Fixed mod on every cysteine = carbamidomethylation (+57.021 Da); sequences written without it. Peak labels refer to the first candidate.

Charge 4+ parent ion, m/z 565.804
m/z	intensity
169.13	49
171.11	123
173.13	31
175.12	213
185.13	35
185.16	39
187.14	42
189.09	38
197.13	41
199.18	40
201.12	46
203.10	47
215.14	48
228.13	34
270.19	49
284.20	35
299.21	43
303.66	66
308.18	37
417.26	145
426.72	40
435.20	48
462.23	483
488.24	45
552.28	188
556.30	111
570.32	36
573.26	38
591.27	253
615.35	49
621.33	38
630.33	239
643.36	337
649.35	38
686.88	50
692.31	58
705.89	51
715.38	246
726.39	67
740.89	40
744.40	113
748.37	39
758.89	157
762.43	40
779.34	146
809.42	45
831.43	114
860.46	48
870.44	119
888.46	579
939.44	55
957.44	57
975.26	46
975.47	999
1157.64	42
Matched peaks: 175.12 y1, 462.23 y4, 591.27 y5, 692.31 y6, 779.34 y7, 975.47 y9, 488.24 y9^2, 552.28 y10^2, 630.33 y12^2, 686.88 y13^2, 715.38 y14^2, 758.89 y15^2, 809.42 y16^2, 270.19 b2, 417.26 b3, 643.36 b5, 744.40 b6, 831.43 b7, 888.46 b8, 1157.64 b11, 573.26 y5-H2O, 957.44 y9-H2O, 621.33 y12-H2O^2, 726.39 b6-H2O, 870.44 b8-H2O, 860.46 a8, 169.13 internal-PV-CO, 171.11 internal-GI, 189.09 internal-TS, 197.13 internal-PV, 228.13 internal-GIG
Best match: IRFPETSGIGVKPVSTEGTER (confidence 0.99)
Modified residues: none; Elemental formula: C98H162N28O33; Calculated monoisotopic mass: 2259.1859 Da; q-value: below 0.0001; Measured neutral mass: 2259.187 Da

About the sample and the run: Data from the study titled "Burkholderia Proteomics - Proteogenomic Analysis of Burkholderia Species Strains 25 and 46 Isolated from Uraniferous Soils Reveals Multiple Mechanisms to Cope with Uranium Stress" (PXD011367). Organism: Burkholderia sp. H5.7(2011). Sample conditions: strain: SRS-46; genome: SAMN08567954; material: cells; treatment: untreated (no uranium); dose: 0 µM uranium; time: 1 day; medium: 4 M medium with 0.04% yeast extract. Peptides were produced with trypsin as the protease. For these measurements the instrument was Q Exactive.